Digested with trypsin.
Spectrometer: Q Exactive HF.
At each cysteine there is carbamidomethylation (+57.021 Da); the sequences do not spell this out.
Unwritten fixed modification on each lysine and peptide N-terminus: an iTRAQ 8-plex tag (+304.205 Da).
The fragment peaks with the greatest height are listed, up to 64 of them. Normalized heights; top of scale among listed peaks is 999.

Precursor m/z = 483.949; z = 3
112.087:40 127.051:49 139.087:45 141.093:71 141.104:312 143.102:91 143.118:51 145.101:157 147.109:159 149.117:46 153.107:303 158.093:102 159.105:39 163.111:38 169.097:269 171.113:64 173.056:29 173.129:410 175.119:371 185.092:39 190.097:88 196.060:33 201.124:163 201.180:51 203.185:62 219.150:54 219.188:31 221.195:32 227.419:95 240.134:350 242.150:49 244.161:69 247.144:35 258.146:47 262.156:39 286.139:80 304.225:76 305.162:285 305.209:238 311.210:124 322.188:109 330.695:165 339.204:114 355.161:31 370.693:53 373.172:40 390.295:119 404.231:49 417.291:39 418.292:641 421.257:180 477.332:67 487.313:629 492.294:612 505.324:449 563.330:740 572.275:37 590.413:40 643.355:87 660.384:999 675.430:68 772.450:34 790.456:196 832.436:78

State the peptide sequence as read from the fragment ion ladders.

With a charge of 3+, the precursor at m/z 483.949 amounts to 1448.825 Da as a neutral molecule.

We read the y series from the C-terminus, starting from water plus a proton (19.018):
y1 175.119: +156.101 = R
y2 322.188: +147.069 = F
y3 421.257: +99.069 = V
y4 492.294: +71.037 = A
y5 563.330: +71.036 = A
y6 660.384: +97.054 = P
y8 832.436: +172.052 = a gap, perhaps D + G
The whole peptide (MH+) lies 617.40 above the last y ion, matching a gap of unknown composition

For the b series, read from the N-terminus and start from a proton (1.007):
b1 418.292: +417.285 = L/I with the terminal +304.21
b2 505.324: +87.032 = S
b4 675.430: +170.106 = a gap, perhaps A + V, or G + L/I
b5 790.456: +115.026 = D

b 505.324 plus y 832.436 differs from the neutral mass plus two protons by 113.08 = L/I
b 675.430 plus y 832.436 differs from the neutral mass plus two protons by 57.03 = G

The sequence assigned to this spectrum is ISLGDPAAVFR, and its computed mass is 1448.829 Da. The ladders do not distinguish L from I.

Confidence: very strong, 99%
Assigned peaks:
660.384	y(6)
563.330	y(5)
418.292	b(1)
487.313	b(2)-18
492.294	y(4)
505.324	b(2)
173.129	int(SL-28)
175.119	y(1)
240.134	int(PAA)
141.104	int(PA-28)
305.162	y(2)-17
169.097	int(PA)
790.456	b(5)
421.257	y(3)
330.695	y(6)^2
201.124	int(SL)
339.204	int(PAAV)
322.188	y(2)
158.093	y(1)-17
643.355	y(6)-17
286.139	int(LGD)
832.436	y(8)
675.430	b(4)
477.332	a(2)
171.113	int(LG)
219.150	int(VF-28)
143.118	int(LG-28)
242.150	int(AAV)
404.231	y(3)-17
258.146	int(SLG)
373.172	int(SLGD)
112.087	imm. R-17
590.413	a(3)
247.144	int(VF)
772.450	b(5)-18
355.161	int(DPAA)
173.056	int(GD)